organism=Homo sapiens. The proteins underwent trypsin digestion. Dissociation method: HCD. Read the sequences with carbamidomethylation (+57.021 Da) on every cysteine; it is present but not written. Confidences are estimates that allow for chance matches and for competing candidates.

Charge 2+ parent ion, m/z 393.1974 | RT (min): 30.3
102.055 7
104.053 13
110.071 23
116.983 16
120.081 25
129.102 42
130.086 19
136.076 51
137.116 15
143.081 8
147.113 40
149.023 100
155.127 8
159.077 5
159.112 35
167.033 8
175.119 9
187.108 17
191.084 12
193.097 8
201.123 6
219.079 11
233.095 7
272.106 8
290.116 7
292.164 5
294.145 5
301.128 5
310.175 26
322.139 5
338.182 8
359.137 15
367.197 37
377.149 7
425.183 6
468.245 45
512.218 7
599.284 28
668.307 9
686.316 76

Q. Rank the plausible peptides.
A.
- VSMTGYK: 99%

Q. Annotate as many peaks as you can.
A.
ion	m/z
y1	147.113
y2	310.175
y3	367.197
y4	468.245
y5	599.284
y6	686.316
b2	187.108
y1-H2O	129.102
y1-NH3	130.086
y2-H2O	292.164
y6-H2O	668.307
a2	159.112
internal-TG	159.077
internal-SM-CO	191.084
internal-SM	219.079
internal-MT	233.095
internal-MTG-H2O	272.106
internal-MTG	290.116
internal-TGY	322.139
internal-SMTG	377.149
Imm-M	104.053
Imm-Y	136.076

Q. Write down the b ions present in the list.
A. b2.

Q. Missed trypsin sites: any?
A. No, none.